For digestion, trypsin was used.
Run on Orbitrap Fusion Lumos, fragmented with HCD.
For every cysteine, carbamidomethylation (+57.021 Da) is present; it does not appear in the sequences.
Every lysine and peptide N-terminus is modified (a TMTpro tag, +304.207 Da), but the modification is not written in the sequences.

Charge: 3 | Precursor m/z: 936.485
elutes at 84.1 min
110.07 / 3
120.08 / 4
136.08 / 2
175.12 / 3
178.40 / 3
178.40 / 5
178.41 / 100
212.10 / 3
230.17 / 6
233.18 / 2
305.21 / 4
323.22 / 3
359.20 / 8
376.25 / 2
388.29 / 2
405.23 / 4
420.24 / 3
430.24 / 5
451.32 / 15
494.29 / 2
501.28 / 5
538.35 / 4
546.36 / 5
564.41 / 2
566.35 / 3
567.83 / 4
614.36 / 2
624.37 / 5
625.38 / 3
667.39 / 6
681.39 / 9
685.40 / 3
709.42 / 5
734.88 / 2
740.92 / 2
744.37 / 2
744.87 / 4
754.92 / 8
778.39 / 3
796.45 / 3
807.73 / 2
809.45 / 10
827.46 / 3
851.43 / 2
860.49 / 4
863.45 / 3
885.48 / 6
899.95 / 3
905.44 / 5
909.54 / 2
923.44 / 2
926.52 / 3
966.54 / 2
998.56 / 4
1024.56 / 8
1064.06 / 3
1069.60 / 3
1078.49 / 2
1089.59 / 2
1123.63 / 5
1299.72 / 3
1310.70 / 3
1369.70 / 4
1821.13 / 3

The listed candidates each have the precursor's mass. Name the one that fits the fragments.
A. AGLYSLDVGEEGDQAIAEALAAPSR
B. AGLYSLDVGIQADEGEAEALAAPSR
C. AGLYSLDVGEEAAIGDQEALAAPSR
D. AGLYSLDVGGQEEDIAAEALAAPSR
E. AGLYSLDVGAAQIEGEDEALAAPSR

A
Matched b and y ions by option: 17 for A, 14 for B, 14 for C, 15 for D and 13 for E.

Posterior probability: 0.99
Identified fragments:
136.08 immonium Y
175.12 y1
305.21 cleaved tag
359.20 y3
376.25 b1
430.24 y4
501.28 y5
546.36 b3
614.36 y6
667.39 y7-H2O
685.40 y7
709.42 b4
796.45 b5
885.48 y9
909.54 b6
998.56 y10
1024.56 b7
1069.60 y11
1123.63 b8
1369.70 y14